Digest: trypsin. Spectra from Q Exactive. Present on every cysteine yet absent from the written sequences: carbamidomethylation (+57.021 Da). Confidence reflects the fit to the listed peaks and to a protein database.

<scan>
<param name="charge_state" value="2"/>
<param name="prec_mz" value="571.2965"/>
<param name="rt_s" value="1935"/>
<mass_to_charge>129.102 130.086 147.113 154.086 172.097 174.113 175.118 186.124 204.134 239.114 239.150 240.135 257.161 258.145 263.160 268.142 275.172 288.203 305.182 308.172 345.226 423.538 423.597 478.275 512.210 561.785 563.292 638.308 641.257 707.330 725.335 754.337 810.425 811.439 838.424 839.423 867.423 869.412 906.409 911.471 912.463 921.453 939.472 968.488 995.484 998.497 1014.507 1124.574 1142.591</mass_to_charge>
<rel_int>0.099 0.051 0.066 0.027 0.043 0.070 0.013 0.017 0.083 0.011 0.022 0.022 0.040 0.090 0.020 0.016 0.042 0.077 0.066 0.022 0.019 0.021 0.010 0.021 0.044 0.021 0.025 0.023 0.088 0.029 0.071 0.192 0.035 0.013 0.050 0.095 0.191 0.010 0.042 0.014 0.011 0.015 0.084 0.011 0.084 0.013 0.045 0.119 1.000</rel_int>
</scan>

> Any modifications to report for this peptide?
Yes, it carries cyclisation to pyroglutamate on the N-terminus.

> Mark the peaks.
147.113 y1 | 275.172 y2 | 268.142 b2 | 512.210 b4 | 641.257 b5 | 754.337 b6 | 867.423 b7 | 995.484 b8 | 129.102 y1-H2O | 130.086 y1-NH3 | 257.161 y2-H2O | 258.145 y2-NH3 | 839.423 a7

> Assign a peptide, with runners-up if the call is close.
(-17.03)-QREDELIQK
Reliability: secure, 99%

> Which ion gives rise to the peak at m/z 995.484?
m/z 995.484 = b8; the first 8 residues (QREDELIQ), charge 1+.

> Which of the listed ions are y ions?
y1 and y2.